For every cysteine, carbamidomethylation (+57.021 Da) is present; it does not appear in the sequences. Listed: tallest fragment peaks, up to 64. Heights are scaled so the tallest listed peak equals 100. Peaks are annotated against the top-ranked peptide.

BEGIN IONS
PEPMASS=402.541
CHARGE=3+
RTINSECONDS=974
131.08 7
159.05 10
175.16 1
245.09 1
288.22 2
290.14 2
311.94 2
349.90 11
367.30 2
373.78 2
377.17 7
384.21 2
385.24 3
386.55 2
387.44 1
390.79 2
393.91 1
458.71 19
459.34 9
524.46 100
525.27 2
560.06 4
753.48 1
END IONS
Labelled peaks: 131.08 = a2 | 159.05 = b2 | 311.94 = y5-18^2 | 349.90 = y8^3 | 373.78 = y9^3 | 377.17 = y6^2 | 458.71 = y7^2 | 524.46 = y8^2 | 560.06 = y9^2 | 753.48 = y6
Proposed peptides:
#1 SAMYLQIHSR, probability 0.99
Mods: none
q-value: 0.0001
From protein: Dehydrogenase-like protein (Tb03.27F10.410, Q57WY0)
Protein positions: 32-41
Protein's organism: Trypanosoma brucei
Neutral mass: 1204.601 Da
Order not fixed by the main ion series: L5-R10

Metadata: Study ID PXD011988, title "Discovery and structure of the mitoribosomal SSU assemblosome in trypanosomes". The sample comes from Trypanosoma brucei brucei TREU927. The enzyme used for digestion was trypsin. Instrument for these spectra: LTQ Orbitrap Elite. Fragment masses are of low resolution, good to about 0.5 m/z.